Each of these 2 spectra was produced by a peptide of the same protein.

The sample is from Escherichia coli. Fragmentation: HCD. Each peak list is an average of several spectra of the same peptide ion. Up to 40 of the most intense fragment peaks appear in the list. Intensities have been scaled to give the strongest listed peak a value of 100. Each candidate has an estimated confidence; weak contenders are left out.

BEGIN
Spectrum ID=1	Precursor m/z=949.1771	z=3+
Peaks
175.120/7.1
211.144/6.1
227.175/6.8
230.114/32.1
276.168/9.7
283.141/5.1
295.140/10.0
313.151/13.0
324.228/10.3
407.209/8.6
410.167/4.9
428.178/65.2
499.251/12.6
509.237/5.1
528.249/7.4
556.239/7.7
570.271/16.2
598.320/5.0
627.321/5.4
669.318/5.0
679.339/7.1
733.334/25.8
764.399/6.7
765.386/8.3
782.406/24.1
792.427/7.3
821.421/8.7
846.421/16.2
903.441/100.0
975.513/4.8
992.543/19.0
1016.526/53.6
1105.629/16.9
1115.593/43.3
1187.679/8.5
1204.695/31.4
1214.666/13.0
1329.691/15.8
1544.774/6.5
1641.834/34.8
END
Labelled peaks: y1 175.12, y2 276.17, y3 407.21, y4 570.27, y5 733.33, y6 846.42, y7 903.44, y8 1016.53, y9 1115.59, y10 1214.67, y11 1329.69, y13 1544.77, y14 1641.83, y14²⁺ 821.42, b2 227.18, b8 782.41, b10 992.54, b11 1105.63, b12 1204.70, b8-H2O 764.40, b8-NH3 765.39, b10-NH3 975.51, b12-NH3 1187.68, internal PI 211.14, internal PAN 283.14, internal PSQ-H2O 295.14, internal PSQ 313.15, internal PII 324.23, internal PSQD 428.18
Assignment: ILSPANGEPIIVPSQDVVLGLYYMTR - 0.99

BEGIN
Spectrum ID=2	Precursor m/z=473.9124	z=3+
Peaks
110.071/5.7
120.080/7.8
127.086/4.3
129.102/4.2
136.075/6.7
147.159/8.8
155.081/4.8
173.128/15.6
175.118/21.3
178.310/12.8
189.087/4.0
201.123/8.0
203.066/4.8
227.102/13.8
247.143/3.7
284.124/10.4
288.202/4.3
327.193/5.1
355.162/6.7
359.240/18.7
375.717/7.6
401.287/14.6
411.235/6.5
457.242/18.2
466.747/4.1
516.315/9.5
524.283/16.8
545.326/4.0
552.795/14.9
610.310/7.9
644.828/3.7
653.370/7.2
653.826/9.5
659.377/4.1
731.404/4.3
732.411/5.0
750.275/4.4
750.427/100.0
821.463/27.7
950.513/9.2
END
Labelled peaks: y1 175.12, y2 288.20, y3 401.29, y4 516.32, y5 653.37, y5²⁺ 327.19, y6 750.43, y6²⁺ 375.72, y7 821.46, y7²⁺ 411.24, y8 950.51, y9²⁺ 524.28, y10²⁺ 552.80, y11²⁺ 610.31, y12²⁺ 653.83, b2 201.12, y6-H2O 732.41, y8-H2O²⁺ 466.75, y12-H2O²⁺ 644.83, b4-H2O 355.16, a2 173.13, internal GP-CO 127.09, internal GP 155.08, internal SD 203.07, internal PE 227.10, internal GPE 284.12, Imm-H 110.07
Assignment: ISDGPEAPHDILR - 0.99

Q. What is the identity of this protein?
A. DNA-directed RNA polymerase subunit beta' (rpoC, P0A8T7).

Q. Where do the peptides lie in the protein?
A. ILSPANGEPIIVPSQDVVLGLYYMTR (490-515), ISDGPEAPHDILR (1210-1222).

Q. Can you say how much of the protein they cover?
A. 3% coverage, from 39 of 1407 residues.